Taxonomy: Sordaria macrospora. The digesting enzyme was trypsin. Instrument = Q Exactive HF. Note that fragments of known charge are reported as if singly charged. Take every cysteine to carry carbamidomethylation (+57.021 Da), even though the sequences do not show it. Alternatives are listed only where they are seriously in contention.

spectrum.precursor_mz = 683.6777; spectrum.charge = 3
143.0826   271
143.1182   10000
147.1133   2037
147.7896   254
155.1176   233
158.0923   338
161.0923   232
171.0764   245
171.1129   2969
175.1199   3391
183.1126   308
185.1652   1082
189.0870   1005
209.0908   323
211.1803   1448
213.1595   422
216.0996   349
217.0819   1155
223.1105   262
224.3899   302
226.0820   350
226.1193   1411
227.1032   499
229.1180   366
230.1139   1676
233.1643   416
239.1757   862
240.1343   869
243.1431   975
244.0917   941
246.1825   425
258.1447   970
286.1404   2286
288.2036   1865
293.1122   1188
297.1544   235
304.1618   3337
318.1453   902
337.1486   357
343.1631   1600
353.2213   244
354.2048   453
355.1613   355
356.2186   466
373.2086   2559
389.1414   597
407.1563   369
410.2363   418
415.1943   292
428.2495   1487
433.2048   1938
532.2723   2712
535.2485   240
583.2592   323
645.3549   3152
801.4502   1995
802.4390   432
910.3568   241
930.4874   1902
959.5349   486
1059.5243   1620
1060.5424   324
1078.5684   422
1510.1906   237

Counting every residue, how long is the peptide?
Its length is 18 residues.

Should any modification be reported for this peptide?
No.

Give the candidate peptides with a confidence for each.
GLDGIYENKEEGVLVEER
Match probability: 0.99

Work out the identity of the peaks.
143.1182 a2 | 158.0923 y1-NH3 | 171.1129 b2 | 175.1199 y1 | 185.1652 internal VL-CO | 213.1595 internal VL | 216.0996 internal EN-CO | 226.0820 internal EN-H2O | 229.1180 internal LD | 243.1431 internal NK | 244.0917 internal EN | 258.1447 a3 | 286.1404 b3 | 293.1122 internal YE | 304.1618 y2 | 343.1631 b4 | 407.1563 internal YEN | 415.1943 y3-H2O | 433.2048 y3 | 532.2723 y4 | 535.2485 internal YENK | 645.3549 y5 | 801.4502 y7 | 930.4874 y8 | 1059.5243 y9